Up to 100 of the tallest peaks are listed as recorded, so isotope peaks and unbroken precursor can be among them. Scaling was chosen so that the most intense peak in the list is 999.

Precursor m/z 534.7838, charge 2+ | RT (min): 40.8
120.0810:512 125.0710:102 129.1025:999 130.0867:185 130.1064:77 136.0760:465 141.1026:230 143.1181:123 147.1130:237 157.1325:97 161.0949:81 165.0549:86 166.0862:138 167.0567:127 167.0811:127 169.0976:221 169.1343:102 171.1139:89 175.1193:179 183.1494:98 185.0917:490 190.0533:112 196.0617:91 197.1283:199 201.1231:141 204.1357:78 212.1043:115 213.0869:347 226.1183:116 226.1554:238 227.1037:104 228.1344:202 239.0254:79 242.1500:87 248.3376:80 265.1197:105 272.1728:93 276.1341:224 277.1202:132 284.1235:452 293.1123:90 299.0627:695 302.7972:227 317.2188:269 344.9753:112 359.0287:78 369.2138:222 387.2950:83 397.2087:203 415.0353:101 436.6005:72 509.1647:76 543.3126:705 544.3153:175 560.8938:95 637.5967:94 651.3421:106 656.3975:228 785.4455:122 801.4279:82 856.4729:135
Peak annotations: 129.1025 [y1-H2O]; 130.0867 [y1-NH3]; 130.1064 [y1-H2O M+1]; 147.1130 [y1]; 185.0917 [a2]; 213.0869 [b2]; 284.1235 [b3]; 317.2188 [y3]; 397.2087 [internal-LPEG]; 543.3126 [y5]; 544.3153 [y5 M+1]; 656.3975 [y6]; 785.4455 [y7]; 856.4729 [y8]
Suggested sequence: DPAELPEGIK
Probability: 0.99
Mods: none | Formula: C47H77N11O17 | Monoisotopic mass: 1067.5499 Da | Intensity explained: 39% | Cleavages seen: 6 of 9 | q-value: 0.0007 | Protein: Uncharacterized protein (ALT_4955, A0AAN4PJB8) | Measured neutral mass: 1067.553 Da | Cleavage: one end was not made by the enzyme | Residues whose order the peaks leave open: D1-P2, P6-E7, G8-I9

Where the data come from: Proteins were subjected to digestion with trypsin. The instrument was Q Exactive HF.